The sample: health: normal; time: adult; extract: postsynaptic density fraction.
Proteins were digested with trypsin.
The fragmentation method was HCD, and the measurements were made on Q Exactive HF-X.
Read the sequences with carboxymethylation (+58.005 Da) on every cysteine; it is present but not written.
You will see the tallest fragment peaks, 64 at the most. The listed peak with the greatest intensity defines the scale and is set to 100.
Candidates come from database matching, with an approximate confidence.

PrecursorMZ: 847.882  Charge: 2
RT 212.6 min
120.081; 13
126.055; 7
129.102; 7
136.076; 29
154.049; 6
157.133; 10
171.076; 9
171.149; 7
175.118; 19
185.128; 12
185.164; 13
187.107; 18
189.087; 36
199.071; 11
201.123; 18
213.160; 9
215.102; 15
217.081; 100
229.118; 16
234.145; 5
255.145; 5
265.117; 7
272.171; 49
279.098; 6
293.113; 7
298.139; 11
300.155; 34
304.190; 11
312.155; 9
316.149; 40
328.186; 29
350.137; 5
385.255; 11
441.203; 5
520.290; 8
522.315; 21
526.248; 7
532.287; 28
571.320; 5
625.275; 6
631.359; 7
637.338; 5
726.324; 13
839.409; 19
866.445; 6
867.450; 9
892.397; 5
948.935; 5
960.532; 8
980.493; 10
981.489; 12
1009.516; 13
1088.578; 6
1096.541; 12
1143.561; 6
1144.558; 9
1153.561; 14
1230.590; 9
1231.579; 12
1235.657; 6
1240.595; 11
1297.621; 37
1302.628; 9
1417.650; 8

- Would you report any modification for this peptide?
  No, nothing to report.

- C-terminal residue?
  It is arginine (R).

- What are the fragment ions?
  175.118 (y_1 +R), 272.171 (y_2 +P), 385.255 (y_3 +L), 522.315 (y_4 +H), 637.338 (y_5 +D), 866.445 (y_7 +TQ), 980.493 (y_8 +N), 1143.561 (y_9 +Y), 1230.590 (y_10 +S), 279.098 (b_2 +DY), 255.145 (y_2-NH3), 136.076 (immonium Y), 981.489 (y_8 isotope)

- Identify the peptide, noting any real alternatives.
  1) DYDASYNTQDHLPR (prob. 0.90)

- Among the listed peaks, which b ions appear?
  b2.

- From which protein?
  Dynamin-like GTPase OPA1, mitochondrial (Opa1, P58281, Mus musculus), residues 277 to 290 (other genes whose proteins hold it: 2).